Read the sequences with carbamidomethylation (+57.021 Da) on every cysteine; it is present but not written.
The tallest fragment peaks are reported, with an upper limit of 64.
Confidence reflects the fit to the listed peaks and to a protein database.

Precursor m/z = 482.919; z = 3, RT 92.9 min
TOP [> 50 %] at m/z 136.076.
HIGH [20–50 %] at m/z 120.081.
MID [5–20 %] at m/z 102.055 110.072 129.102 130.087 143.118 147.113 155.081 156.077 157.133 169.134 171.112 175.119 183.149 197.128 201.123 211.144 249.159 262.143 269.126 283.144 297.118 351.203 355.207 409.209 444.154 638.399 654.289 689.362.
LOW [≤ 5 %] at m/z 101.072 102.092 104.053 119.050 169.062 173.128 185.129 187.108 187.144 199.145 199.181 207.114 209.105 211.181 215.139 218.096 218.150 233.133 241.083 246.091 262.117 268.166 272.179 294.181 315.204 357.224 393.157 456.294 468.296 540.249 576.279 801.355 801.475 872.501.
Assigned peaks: 147.113 y(1) +K | 218.150 y(2) +A | 355.207 y(3) +H | 468.296 y(4) +I | 638.399 y(6) +GL | 872.501 y(8) +AY | 129.102 y(1)-H2O | 130.087 y(1)-NH3 | 201.123 y(2)-NH3 | 169.062 b(2)-H2O | 297.118 b(4)-H2O | 444.154 b(5)-H2O | 102.055 a(1) | 143.118 internal GL-CO | 157.133 internal LA-CO | 171.112 internal GL | 185.129 internal LA | 209.105 internal HA | 104.053 Imm-M | 110.072 Imm-H | 136.076 Imm-Y
Proposed peptides:
1. EGGAM[+15.9949]LAYGLIHAK	99%
Mods: oxidation on M5
Molecular formula: C64H103N17O19S
Intensity explained: 51%
Bond coverage: 6 of 13
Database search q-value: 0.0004
From protein: 26S proteasome non-ATPase regulatory subunit 1 (rpn-2, Q18115)
Residues: 416-429
Organism: Caenorhabditis elegans

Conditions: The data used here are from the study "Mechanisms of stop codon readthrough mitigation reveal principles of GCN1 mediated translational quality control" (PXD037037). Organisms in this study: Caenorhabditis elegans and Homo sapiens. Proteolysis was carried out with trypsin. Fragmentation by HCD; spectra measured on Q Exactive HF.